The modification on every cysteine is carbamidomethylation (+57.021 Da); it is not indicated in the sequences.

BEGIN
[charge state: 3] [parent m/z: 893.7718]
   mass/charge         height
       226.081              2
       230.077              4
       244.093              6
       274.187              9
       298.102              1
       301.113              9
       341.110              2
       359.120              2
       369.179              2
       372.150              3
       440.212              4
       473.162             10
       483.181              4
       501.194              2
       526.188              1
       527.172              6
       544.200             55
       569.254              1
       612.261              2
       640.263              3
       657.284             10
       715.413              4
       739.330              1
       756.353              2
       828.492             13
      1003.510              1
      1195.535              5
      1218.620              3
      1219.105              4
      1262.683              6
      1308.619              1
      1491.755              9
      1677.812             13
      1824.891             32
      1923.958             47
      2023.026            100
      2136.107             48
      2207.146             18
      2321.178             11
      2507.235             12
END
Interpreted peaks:
ion	m/z
y2	274.187
y6	715.413
y7	828.492
y10	1262.683
y13	1491.755
y15	1677.812
y16	1824.891
y17	1923.958
y18	2023.026
y19	2136.107
y20	2207.146
y21	2321.178
y22 2+	1218.620
y23	2507.235
b2	244.093
b3	359.120
b4	473.162
b5	544.200
b6	657.284
b7	756.353
y18-NH3 2+	1003.510
b2-H2O	226.081
b3-H2O	341.110
b5-H2O	526.188
b5-NH3	527.172
b6-NH3	640.263
b7-NH3	739.330
int(DN)	230.077
int(ADN)	301.113
int(ADNA)	372.150
Match: (+43.01)-EADNAIVVFGEGGDRYDIPKSEVR (moderate)

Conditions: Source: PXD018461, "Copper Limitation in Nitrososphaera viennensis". Species of origin: Nitrososphaera viennensis EN76. Experimental condition: strain: EN76; material: cells; treatment: copper limitation (TETA chelator); time: 13 days; extract: TRIzol protein extract. Digest: trypsin. MS instrument: Q Exactive Plus. Peaks come from MaxQuant's processed lists, in which most multiply charged fragments are given as 1+.